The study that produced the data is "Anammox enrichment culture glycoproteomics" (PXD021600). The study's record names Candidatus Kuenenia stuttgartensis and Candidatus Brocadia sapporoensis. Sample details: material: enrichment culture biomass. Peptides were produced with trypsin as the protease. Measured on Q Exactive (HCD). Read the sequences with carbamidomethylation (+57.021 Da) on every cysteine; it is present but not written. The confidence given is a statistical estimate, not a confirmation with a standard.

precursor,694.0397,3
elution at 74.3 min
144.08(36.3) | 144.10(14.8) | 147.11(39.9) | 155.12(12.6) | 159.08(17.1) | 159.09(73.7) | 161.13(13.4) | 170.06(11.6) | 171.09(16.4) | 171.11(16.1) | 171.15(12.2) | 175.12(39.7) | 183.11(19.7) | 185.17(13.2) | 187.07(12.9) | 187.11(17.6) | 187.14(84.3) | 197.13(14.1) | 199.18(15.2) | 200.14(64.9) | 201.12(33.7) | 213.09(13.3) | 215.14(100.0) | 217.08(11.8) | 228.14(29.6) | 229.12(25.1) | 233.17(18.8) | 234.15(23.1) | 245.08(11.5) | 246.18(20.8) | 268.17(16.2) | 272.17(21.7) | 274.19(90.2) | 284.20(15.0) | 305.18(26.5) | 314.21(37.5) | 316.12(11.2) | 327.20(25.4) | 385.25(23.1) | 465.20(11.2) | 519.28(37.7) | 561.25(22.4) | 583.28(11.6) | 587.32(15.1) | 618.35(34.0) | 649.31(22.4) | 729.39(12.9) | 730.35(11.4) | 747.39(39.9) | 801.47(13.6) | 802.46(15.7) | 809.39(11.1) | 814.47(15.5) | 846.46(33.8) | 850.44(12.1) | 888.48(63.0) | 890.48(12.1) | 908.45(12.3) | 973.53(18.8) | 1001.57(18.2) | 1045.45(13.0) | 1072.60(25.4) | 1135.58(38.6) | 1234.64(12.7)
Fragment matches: y1 = 147.11, y2 = 246.18, y5 = 519.28, y6 = 618.35, y7 = 747.39, y8 = 846.46, b2 = 228.14, b3 = 327.20, b8 = 850.44, b11 = 1135.58, b12 = 1234.64, y7-18 = 729.39, a2 = 200.14
Best hit: NLVLGHESVGEVVEVGSEVK (confidence 99%)
Formula: C90H150N24O32; Backbone bonds with an ion: 10 of 19; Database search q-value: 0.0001; Measured neutral mass: 2079.097 Da